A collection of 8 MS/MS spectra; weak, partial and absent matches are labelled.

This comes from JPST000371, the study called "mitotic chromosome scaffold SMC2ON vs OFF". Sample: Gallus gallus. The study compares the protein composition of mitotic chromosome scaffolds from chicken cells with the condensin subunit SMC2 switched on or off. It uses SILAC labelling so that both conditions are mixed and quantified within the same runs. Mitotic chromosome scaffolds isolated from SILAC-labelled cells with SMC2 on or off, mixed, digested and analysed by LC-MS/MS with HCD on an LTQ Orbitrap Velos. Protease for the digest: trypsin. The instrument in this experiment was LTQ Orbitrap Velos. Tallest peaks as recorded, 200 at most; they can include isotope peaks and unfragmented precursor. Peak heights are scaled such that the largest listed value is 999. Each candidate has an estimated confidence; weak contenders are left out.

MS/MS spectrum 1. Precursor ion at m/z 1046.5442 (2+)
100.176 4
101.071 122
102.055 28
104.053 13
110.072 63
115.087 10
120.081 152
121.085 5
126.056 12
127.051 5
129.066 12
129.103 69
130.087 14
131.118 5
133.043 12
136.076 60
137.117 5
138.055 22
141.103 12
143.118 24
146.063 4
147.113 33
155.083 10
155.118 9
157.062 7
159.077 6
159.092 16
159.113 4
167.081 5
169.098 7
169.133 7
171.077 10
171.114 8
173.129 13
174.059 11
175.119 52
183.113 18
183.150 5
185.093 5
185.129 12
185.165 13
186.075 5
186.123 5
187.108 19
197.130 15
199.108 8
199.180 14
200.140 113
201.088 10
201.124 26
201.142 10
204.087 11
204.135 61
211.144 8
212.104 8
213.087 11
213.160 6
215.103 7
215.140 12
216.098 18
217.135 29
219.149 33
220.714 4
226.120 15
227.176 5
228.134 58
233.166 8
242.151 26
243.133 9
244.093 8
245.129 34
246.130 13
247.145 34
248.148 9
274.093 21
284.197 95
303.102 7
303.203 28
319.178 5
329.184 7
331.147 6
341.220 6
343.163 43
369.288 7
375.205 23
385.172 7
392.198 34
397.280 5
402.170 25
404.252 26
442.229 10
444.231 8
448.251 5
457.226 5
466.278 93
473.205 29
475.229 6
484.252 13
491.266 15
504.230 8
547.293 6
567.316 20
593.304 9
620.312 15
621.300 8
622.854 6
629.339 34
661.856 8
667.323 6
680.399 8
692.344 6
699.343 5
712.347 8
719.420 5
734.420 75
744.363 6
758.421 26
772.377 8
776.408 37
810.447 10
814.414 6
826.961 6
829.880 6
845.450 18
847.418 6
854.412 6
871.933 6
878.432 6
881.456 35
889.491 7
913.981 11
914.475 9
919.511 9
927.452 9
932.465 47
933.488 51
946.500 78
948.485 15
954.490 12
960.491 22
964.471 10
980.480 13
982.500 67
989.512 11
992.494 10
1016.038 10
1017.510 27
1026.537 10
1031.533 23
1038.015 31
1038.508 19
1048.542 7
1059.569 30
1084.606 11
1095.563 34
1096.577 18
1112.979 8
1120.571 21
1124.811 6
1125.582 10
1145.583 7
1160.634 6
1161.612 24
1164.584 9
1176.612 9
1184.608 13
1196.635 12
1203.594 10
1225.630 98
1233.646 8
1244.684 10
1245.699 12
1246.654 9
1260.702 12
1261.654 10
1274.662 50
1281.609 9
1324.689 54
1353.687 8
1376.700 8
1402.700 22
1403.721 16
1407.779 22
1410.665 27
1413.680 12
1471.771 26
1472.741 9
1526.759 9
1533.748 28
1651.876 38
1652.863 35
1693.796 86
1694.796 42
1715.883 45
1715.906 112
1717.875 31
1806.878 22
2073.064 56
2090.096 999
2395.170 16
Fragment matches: y1 +K 147.11, y2 +G 204.14, y3 +V 303.20, y4 +T 404.25, y5 +Y 567.32, y6 +I 680.40, y8 +HE 946.50, y9 +I 1059.57, y13 1533.75, y14 +C[+57.0215] 1693.80, y15 +I 1806.88, y16^2 +I 960.49, b2 +LG 171.11, b3 +I 284.20, b4 +I 397.28, b12 1410.67, y1-H2O 129.10, y1-NH3 130.09, y2-H2O 186.12, y2-NH3 187.11, y17-NH3^2 980.48, a2 143.12, a4 369.29, E immonium 102.06, M immonium 104.05, H immonium 110.07, C(cam) immonium 133.04, Y immonium 136.08, y14 isotope 1694.80
Call: LGIIC[+57.0215]MEDVIHEIYTVGK isolated at M+2
Confidence in the match: 0.99
Molecular formula: C93H152N22O28S2; Explained intensity: 18%; Taxon: Gallus gallus; Order not fixed by the main ion series: L1-G2, M6-V9, H11-E12

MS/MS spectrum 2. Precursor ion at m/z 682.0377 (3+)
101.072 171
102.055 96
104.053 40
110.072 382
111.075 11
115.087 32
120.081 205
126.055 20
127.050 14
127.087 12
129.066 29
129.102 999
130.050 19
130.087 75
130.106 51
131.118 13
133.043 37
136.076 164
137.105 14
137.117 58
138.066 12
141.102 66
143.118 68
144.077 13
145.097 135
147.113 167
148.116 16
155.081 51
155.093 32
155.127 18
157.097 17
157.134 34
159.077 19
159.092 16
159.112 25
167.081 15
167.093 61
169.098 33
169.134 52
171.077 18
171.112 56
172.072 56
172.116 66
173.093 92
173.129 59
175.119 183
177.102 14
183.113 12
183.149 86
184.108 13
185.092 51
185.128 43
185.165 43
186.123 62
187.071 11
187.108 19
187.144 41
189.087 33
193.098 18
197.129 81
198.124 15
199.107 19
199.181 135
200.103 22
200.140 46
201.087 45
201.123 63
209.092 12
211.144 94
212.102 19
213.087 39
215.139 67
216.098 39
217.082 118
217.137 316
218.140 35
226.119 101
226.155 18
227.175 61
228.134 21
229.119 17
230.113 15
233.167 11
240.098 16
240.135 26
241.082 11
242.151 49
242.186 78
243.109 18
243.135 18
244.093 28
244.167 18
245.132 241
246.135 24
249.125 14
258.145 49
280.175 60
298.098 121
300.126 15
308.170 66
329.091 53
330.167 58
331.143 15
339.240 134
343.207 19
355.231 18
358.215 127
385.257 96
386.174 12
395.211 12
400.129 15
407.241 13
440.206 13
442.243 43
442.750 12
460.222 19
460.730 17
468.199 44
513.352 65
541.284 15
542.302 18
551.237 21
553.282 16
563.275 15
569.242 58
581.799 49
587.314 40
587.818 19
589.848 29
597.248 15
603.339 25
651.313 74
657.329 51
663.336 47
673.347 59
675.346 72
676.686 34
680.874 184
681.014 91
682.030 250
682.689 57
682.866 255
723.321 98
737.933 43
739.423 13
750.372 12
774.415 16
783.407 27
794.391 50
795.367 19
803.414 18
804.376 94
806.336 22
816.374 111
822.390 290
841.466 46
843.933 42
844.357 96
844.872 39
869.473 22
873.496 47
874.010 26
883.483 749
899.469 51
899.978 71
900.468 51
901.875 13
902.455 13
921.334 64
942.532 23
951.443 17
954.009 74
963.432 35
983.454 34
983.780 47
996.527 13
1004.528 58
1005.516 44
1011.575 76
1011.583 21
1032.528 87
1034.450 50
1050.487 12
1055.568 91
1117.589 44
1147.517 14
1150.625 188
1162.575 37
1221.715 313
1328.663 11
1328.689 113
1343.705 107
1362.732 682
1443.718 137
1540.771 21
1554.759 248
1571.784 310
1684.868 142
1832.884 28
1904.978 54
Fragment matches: y1 +R 175.12, y3 +PA 343.21, y5 +AQ 542.30, y8 +PML 883.48, y8^2 442.24, y9 +K 1011.58, y11 +PL 1221.72, y14^2 +PGV 737.93, y17^2 +GIT 873.50, b2 +HC[+57.0215] 298.10, b4 +GI 468.20, b5 +T 569.24, b7 +PG 723.32, b8 +V 822.39, b9^2 +P 460.22, b10 +L 1032.53, b17^2 899.47, b5-H2O 551.24, b8-H2O 804.38, a4 440.21, a8 794.39, a10 1004.53, internal C[+57.0215]GI 331.14, internal PLK 339.24, Q immonium 101.07, M immonium 104.05, H immonium 110.07, C(cam) immonium 133.04, H immonium isotope 111.08, b17^2 isotope 899.98
Call: HC[+57.0215]GITPGVPLKPMLAQPAR isolated at M+1
Confidence in the match: 0.98
Molecular formula: C90H151N27O23S2; Explained intensity: 24%; Taxon: Gallus gallus; Order not fixed by the main ion series: H1-C2, G3-I4, P6-G7, P12-L14, A15-Q16

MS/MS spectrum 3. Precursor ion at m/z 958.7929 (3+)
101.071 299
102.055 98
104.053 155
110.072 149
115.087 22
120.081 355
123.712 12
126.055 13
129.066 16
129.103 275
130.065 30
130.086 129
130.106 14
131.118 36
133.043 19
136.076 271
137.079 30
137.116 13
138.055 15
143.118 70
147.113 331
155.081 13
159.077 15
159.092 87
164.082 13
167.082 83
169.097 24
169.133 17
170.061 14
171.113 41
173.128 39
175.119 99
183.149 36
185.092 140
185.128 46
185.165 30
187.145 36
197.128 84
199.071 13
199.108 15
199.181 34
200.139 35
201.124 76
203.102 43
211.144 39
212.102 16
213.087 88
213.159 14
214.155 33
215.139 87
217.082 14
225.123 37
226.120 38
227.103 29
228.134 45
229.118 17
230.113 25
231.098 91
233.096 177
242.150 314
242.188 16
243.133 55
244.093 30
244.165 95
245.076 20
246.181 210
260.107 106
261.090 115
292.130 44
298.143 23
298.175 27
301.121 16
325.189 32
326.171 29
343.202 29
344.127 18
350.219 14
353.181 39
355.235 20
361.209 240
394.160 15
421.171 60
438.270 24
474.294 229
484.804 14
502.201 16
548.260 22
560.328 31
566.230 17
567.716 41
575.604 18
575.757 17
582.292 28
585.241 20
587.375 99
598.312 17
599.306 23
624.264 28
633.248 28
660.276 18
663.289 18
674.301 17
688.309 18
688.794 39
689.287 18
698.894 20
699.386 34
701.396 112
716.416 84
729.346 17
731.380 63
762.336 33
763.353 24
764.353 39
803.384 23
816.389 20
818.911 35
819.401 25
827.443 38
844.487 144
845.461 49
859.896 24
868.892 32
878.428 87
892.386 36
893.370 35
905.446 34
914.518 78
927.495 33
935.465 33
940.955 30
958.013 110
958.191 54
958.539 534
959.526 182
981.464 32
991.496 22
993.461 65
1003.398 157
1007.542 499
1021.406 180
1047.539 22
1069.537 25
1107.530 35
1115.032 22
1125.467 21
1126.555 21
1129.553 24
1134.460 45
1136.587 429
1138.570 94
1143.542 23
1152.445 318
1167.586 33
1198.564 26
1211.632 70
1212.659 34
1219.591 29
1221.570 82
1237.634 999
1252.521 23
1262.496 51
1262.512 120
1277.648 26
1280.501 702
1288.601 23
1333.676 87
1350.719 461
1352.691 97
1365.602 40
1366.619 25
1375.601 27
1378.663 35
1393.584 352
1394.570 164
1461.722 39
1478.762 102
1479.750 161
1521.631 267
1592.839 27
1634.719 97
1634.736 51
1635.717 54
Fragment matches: y1 +K 147.11, y2 +V 246.18, y3 +D 361.21, y4 +L 474.29, y5 +L 587.38, y6 +E 716.42, y7 +Q 844.49, y8 +Y 1007.54, y9 +E 1136.59, y10 +T 1237.63, y11 +L 1350.72, y12 +Q 1478.76, y17^2 1047.54, b2 +EM 261.09, b8 1021.41, b9 +M 1152.45, b10 +Q 1280.50, b11 +L 1393.58, b12 +Q 1521.63, b13 +L 1634.74, y1-H2O 129.10, y1-NH3 130.09, y3-H2O 343.20, y6-NH3 699.39, y7-NH3 827.44, y11-NH3 1333.68, y12-NH3 1461.72, y12-NH3^2 731.38, b3-H2O 344.13, b8-H2O 1003.40, b8-H2O^2 502.20, b9-H2O^2 567.72, b10-H2O 1262.50, b11-H2O 1375.60, b11-NH3^2 688.79, b14-NH3^2 859.90, a1 102.06, a2 233.10, a11 1365.60, internal LT-CO 187.15, internal LT-H2O 197.13, internal LD-CO 201.12, internal TE-CO 203.10, internal TE-H2O 213.09, internal QL-CO 214.16, internal LT 215.14, internal EL-H2O 225.12, internal LD 229.12, internal TE 231.10, internal QL 242.15, internal EL 243.13, internal DQ 244.09, internal QM 260.11, internal YQ 292.13, internal LQL 355.24, internal TEY 394.16, internal EYQ 421.17, Q immonium 101.07, M immonium 104.05, Y immonium 136.08, y1-H2O isotope 130.11, Y immonium isotope 137.08
Call: EMTEMRDQMQLQLTEYQELLDVK isolated at M+3
Confidence in the match: 0.99
Molecular formula: C121H199N31O43S3; Explained intensity: 62%; Taxon: Gallus gallus; Order not fixed by the main ion series: E1-M2, T3-R6, D7-Q8

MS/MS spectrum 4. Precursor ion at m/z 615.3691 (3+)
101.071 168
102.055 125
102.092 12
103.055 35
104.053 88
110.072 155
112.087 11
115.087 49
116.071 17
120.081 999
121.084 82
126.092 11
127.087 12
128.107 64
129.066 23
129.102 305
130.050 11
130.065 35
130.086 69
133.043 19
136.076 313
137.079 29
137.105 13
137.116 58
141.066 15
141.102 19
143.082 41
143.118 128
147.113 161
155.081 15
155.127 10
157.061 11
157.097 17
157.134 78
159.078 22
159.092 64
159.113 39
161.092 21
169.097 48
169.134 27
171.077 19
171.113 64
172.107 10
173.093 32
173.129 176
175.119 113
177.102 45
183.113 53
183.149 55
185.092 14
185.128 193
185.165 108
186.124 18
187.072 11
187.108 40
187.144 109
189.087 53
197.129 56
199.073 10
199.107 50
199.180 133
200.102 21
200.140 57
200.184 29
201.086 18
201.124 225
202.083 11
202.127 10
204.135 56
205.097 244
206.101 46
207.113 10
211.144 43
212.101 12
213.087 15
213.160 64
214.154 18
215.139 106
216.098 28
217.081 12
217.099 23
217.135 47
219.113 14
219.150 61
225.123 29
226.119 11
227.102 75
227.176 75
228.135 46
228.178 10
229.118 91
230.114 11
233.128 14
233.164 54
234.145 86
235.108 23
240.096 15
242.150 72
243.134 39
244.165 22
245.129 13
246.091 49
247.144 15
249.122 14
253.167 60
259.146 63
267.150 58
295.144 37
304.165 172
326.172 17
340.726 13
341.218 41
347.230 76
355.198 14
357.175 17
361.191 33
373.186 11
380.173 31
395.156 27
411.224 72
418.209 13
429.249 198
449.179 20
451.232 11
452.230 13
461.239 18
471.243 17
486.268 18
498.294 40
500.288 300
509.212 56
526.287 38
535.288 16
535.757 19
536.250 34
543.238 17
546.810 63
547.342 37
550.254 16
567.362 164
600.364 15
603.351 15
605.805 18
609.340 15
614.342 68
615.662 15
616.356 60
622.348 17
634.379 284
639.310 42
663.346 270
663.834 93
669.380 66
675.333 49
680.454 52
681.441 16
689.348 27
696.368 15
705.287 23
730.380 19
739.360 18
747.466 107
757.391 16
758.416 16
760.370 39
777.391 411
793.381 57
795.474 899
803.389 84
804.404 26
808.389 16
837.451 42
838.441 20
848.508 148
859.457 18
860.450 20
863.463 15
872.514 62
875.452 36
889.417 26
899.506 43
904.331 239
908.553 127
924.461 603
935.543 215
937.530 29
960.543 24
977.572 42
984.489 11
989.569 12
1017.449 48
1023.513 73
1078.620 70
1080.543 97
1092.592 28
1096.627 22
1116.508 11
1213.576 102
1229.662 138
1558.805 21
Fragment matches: y1 +K 147.11, y2 +S 234.15, y3 +I 347.23, y5 +TV 547.34, y6 +S 634.38, y7 +L 747.47, y8 +T 848.51, y9 +S 935.54, b5 567.36, b6 +L 680.45, b6^2 340.73, b7 +D 795.47, b8 +I 908.55, b9^2 +S 498.29, b10 +T 1096.63, y1-H2O 129.10, y1-NH3 130.09, y4-NH3^2 215.14, b2-NH3 253.17, b2-NH3^2 127.09, b3-H2O^2 175.12, b9-H2O 977.57, b10-H2O 1078.62, internal PTVLD 526.29, R-NH3 immonium 112.09
Call: LRPTVLDISTLSTVISK isolated at M+1
Confidence in the match: 0.99
Molecular formula: C82H147N21O26; Explained intensity: 24%; Taxon: Gallus gallus; Order not fixed by the main ion series: L1-V5, T13-V14

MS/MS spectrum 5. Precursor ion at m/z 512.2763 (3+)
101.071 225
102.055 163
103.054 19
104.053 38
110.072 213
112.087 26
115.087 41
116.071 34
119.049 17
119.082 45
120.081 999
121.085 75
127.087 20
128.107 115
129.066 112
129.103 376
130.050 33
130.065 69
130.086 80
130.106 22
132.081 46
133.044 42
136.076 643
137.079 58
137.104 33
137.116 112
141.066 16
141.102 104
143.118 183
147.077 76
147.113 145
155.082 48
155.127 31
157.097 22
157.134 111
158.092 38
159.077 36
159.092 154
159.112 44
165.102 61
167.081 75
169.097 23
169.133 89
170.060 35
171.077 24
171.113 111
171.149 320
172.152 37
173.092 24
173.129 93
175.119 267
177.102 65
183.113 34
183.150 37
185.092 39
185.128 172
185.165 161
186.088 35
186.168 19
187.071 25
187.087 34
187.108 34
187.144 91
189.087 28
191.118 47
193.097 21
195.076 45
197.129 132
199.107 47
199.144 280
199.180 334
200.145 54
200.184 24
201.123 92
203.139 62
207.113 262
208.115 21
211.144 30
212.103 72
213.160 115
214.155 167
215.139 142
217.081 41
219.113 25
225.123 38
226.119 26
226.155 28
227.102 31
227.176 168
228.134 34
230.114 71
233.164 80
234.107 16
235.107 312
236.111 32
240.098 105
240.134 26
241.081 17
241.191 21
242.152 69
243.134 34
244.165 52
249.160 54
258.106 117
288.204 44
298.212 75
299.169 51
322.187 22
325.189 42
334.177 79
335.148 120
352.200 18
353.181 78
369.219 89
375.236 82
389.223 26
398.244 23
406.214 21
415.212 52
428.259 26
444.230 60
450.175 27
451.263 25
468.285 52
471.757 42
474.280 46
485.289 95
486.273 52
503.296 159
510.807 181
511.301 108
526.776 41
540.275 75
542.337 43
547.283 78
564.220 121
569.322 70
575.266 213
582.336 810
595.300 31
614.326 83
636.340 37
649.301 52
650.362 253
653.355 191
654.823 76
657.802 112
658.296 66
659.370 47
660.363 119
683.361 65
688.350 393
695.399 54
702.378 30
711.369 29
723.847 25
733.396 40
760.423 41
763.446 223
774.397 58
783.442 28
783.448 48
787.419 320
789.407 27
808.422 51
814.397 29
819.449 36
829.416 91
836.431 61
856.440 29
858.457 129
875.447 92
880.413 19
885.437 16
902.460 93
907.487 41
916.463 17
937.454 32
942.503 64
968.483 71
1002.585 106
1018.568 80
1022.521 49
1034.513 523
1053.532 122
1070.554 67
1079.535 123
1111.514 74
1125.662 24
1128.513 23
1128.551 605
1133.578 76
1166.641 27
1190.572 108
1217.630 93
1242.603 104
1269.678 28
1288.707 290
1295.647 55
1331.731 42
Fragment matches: y1 +R 175.12, y3 +NK[+57.0215] 474.28, y5 +NW 774.40, y7 +FT 1022.52, y8 +G 1079.54, y8^2 540.28, y10^2 +TQ 654.82, y11^2 +L 711.37, b2 +LL 227.18, b6 660.36, b8 +TN 875.45, y1-NH3 158.09, y9-NH3 1190.57, y9-H2O^2 595.30, a2 199.18, Q immonium 101.07, R-NH3 immonium 112.09, F immonium 120.08, W immonium 159.09, F immonium isotope 121.09, a2 isotope 200.18
Call: LLTQGFTNWNK[+57.0215]R
Confidence in the match: 0.60
Lower-ranked matches: another sequence or form [0.40]

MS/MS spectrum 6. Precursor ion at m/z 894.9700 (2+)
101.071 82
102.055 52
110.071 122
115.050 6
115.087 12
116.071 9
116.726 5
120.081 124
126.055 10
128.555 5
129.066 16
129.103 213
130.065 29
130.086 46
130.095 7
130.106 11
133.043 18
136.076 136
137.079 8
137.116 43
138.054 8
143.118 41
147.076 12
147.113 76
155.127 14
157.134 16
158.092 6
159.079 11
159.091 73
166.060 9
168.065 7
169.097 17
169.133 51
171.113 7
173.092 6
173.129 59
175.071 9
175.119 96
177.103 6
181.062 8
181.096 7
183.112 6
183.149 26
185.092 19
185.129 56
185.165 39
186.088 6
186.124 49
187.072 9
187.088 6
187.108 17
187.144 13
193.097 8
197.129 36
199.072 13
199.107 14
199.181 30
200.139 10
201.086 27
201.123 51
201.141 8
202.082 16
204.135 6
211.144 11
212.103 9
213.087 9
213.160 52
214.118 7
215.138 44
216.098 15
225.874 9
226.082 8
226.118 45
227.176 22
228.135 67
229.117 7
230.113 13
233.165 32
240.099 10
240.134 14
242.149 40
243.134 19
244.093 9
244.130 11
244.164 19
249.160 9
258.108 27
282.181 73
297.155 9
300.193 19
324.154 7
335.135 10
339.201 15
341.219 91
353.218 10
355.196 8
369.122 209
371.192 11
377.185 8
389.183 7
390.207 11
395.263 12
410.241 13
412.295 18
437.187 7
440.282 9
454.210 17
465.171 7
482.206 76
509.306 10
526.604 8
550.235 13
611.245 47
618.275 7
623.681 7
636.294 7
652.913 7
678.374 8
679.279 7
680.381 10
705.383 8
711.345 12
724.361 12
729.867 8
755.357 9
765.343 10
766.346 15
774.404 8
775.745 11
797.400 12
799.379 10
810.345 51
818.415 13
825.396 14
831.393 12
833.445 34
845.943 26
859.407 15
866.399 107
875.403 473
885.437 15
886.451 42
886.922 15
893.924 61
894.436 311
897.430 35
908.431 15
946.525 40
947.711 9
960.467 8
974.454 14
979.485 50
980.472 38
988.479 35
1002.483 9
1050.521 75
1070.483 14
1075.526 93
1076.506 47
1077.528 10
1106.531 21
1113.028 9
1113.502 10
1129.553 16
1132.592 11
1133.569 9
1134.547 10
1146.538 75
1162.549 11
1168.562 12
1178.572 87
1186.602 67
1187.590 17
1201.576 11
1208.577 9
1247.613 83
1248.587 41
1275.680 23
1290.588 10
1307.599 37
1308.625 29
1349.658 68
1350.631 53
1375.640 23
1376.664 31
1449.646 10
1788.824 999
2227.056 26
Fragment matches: y1 +R 175.12, y3 +SQ 390.21, y4 +C[+57.0215] 550.24, y5 +E 679.28, y7 +PV 875.40, y8 +I 988.48, y9 +S 1075.53, y10 +A 1146.54, y11 +T 1247.61, y12 +Q 1375.64, b2 +VL 213.16, b3 +S 300.19, y1-NH3 158.09, y10-NH3 1129.55, b3-H2O 282.18, b4-H2O 395.26, a2 185.17, Q immonium 101.07, E immonium 102.06, C(cam) immonium 133.04
Call: VLSLQTASIPVEC[+57.0215]SQR isolated at M+1
Confidence in the match: 0.90
Molecular formula: C75H130N22O26S; Explained intensity: 19%; Order not fixed by the main ion series: V1-L2, P10-V11, S14-Q15

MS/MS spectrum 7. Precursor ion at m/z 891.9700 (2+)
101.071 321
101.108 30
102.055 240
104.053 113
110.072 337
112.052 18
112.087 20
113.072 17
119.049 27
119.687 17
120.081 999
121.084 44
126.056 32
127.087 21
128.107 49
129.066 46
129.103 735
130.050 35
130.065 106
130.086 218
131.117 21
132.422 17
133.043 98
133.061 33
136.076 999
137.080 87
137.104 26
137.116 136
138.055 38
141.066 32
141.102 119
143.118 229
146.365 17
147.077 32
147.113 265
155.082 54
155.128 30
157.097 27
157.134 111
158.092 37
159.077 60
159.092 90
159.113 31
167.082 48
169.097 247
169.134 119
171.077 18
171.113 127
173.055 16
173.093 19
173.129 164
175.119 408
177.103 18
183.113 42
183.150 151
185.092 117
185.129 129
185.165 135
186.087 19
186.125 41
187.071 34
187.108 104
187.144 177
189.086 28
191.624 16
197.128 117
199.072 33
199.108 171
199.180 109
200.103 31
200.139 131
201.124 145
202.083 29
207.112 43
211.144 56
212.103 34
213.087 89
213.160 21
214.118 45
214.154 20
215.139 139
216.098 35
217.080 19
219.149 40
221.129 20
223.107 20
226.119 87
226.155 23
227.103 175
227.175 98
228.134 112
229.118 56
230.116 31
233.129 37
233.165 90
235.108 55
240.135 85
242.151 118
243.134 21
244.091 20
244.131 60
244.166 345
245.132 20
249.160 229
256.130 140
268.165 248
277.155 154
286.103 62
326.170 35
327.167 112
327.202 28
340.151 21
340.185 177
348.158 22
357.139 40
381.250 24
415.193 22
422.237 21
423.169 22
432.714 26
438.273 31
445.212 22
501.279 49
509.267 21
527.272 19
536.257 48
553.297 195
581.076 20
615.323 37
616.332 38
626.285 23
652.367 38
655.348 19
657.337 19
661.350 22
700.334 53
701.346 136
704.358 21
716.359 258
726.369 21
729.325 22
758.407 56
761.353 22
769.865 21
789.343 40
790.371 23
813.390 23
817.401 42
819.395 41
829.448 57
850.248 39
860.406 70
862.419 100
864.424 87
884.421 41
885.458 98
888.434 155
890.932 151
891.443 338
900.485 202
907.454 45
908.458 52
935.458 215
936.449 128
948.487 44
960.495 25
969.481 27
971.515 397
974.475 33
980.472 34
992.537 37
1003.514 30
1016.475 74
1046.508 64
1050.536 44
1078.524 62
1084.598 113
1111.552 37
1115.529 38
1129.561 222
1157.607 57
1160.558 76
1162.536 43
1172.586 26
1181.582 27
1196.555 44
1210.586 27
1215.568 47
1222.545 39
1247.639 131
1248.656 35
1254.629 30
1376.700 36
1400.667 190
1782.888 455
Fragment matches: y1 +R 175.12, y4 +PTQ 501.28, y5 +N 615.32, y6 +T 716.36, y7 +I 829.45, y8 +A 900.49, y9 +A 971.52, y10 +I 1084.60, b2 +YI 277.16, b4 +MQ 536.26, y1-NH3 158.09, b8-H2O 936.45, b9-NH3 1050.54, a2 249.16, internal PTQ 327.17, internal MQY 423.17, Q immonium 101.07, M immonium 104.05, R-NH3 immonium 112.09, Y immonium 136.08, Y immonium isotope 137.08
Call: YIMQYIAAITNPTQR
Confidence in the match: 0.90
Molecular formula: C80H127N21O23S; Mass error: +6.7 ppm; Explained intensity: 21%; Taxon: Gallus gallus; Order not fixed by the main ion series: Y1-I2, M3-Q4, P12-Q14

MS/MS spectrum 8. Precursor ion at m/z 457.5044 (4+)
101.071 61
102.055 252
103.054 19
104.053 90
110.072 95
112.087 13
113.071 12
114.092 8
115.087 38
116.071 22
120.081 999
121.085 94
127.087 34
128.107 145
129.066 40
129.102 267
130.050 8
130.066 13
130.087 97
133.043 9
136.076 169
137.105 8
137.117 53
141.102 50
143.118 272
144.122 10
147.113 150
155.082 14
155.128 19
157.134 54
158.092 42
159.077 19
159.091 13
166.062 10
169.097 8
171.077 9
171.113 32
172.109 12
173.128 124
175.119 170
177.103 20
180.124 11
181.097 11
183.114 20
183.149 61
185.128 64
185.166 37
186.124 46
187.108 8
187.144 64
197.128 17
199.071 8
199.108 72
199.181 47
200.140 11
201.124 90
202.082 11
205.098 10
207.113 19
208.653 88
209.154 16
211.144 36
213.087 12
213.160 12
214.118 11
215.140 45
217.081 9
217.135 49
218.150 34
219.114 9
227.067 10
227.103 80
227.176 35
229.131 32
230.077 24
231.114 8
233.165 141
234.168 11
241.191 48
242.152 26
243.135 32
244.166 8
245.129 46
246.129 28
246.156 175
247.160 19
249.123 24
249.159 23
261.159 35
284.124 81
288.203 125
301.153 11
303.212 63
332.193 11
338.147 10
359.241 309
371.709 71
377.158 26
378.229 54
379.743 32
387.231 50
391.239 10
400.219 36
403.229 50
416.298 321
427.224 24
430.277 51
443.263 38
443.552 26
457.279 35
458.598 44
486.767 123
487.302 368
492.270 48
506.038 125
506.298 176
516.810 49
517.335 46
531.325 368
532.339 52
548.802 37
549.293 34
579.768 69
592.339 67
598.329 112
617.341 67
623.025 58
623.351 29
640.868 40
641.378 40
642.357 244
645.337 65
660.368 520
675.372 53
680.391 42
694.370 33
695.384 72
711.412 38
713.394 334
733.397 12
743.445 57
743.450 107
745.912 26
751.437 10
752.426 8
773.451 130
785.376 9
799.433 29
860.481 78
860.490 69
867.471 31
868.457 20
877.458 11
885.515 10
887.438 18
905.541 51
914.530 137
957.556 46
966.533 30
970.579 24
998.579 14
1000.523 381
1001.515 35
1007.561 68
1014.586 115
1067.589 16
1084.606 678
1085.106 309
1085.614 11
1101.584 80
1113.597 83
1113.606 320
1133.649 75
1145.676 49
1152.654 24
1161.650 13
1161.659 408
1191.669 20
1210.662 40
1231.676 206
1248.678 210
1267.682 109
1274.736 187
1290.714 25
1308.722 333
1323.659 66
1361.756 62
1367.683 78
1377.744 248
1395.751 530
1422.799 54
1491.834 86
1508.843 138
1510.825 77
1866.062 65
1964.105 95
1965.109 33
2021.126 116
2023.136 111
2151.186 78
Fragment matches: y1 +R 175.12, y2 +A 246.16, y3 +I 359.24, y3^2 180.12, y4 +A 430.28, y5 +G 487.30, y7 +PE 713.39, b2 +DN 230.08, b8 1000.52, b9 +I 1113.61, b10 +P 1210.66, y1-NH3 158.09, y2-NH3 229.13, y6-H2O 598.33, y7-H2O 695.38, b3-NH3^2 171.08, a2 202.08, a9 1085.61, internal GAI 242.15, internal PEG 284.12, E immonium 102.06, R-NH3 immonium 112.09, F immonium 120.08, F immonium isotope 121.09, y2 isotope 247.16
Call: DNKERLPFIPEGAIAR isolated at M+1
Confidence in the match: 0.99
Molecular formula: C81H132N24O24; Explained intensity: 24%; Order not fixed by the main ion series: D1-N2, K3-F8